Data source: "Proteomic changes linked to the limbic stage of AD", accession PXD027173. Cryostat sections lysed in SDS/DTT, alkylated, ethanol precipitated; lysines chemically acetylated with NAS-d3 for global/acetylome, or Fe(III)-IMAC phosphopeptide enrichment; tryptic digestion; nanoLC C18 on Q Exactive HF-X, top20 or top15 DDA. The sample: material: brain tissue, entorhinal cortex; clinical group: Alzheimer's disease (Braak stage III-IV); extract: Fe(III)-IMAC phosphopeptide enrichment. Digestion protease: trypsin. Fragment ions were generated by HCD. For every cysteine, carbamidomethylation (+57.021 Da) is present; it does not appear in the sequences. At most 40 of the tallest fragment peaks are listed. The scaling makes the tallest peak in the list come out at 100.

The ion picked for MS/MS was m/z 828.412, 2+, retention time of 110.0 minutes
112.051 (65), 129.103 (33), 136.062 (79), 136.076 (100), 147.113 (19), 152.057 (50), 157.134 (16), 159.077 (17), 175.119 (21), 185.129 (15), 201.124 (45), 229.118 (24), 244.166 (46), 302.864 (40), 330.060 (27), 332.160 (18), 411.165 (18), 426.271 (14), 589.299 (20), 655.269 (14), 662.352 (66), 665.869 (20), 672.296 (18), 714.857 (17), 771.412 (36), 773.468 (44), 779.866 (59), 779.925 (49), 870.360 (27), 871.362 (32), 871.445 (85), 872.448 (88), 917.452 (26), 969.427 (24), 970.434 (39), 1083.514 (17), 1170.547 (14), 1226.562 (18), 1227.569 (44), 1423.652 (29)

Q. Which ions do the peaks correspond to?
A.
ion	m/z
y1-H2O	129.10
y1	147.11
a2	201.12
b2	229.12
y2	244.17
y3	411.17
y4-H3PO4	426.27
b6-NH3	655.27
b6	672.30
y7-H3PO4	773.47
y7	871.45
y7 isotope	872.45

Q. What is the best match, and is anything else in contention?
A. DLTNNNIPHLLS[+79.9663]PK (confidence 99%)

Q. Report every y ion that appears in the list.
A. y1, y2, y3 and y7.